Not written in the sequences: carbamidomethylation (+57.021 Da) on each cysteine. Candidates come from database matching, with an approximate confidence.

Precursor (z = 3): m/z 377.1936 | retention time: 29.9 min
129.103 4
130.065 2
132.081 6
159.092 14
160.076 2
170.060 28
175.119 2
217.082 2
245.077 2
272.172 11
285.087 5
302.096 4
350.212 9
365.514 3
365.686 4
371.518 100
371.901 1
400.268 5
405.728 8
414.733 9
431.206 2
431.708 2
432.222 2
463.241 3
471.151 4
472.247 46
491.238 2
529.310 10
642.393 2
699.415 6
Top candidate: WDQ[+0.9840]GLEKPR
Match probability: 99%
Modifications: deamidation on Q3
Elemental formula: C50H76N14O16
Cleavages seen: 8 of 8
Taxon: Homo sapiens
Precursor neutral mass: 1128.559 Da
Order taken from the database: none
Annotation:
* 371.52 = precursor-NH3^3
* 472.25 = y8^2
* 159.09 = immonium W
* 272.17 = y2
* 529.31 = y4
* 414.73 = y7^2
* 350.21 = y6^2
* 405.73 = y7-H2O^2
* 699.42 = y6
* 400.27 = y3
* 471.15 = b4-NH3
* 302.10 = int DQ[+0.9840]G
* 463.24 = y8-H2O^2
* 245.08 = int DQ[+0.9840]
* 175.12 = y1
* 217.08 = int DQ[+0.9840]-CO
* 642.39 = y5

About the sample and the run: Organism(s): Homo sapiens. Digested with trypsin. The spectra were recorded with HCD fragmentation.